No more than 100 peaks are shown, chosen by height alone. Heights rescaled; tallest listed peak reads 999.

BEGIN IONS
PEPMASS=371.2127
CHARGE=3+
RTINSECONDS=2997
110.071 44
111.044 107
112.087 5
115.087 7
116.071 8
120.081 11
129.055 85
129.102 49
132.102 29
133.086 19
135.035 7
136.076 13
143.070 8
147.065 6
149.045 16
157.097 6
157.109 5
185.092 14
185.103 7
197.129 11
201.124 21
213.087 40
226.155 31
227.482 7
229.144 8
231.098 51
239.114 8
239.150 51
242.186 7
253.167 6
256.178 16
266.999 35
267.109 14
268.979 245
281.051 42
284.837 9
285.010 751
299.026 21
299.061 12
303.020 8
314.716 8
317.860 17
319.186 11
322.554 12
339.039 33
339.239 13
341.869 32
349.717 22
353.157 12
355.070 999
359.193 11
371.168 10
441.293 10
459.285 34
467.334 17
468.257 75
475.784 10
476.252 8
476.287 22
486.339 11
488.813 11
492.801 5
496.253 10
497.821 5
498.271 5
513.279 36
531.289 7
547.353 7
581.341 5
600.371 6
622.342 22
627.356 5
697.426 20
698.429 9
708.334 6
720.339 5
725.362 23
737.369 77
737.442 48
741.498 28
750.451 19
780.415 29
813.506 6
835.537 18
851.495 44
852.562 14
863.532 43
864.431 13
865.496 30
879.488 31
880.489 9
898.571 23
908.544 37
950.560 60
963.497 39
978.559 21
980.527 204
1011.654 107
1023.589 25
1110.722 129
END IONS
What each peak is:
132.102 → y1+
531.289 → y4+
256.178 → b2+
468.257 → b4+
581.341 → b5+
737.442 → b6+
865.496 → b7+
980.527 → b8+
513.279 → y4-H2O+
498.271 → y8-NH3++
239.150 → b2-NH3+
120.081 → b2-NH3++
963.497 → b8-NH3+
112.087 → R-NH3 immonium
Candidates, best first: {"VRPDLRQDL": 0.90}
PTMs: none
Calculated monoisotopic mass: 1110.6146 Da
From protein: Structure-specific endonuclease subunit SLX1 (SLX1A, Q9BQ83)
Taxon: Homo sapiens
Neutral mass: 1110.616 Da

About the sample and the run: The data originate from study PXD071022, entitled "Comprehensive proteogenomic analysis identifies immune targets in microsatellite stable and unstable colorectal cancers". Species sampled: Homo sapiens. Sample details: material: primary tumor tissue (large intestine); clinical group: colorectal adenocarcinoma; extract: HLA class I peptides (W6/32 immunoprecipitation). Protease: none. Run on Orbitrap Ascend.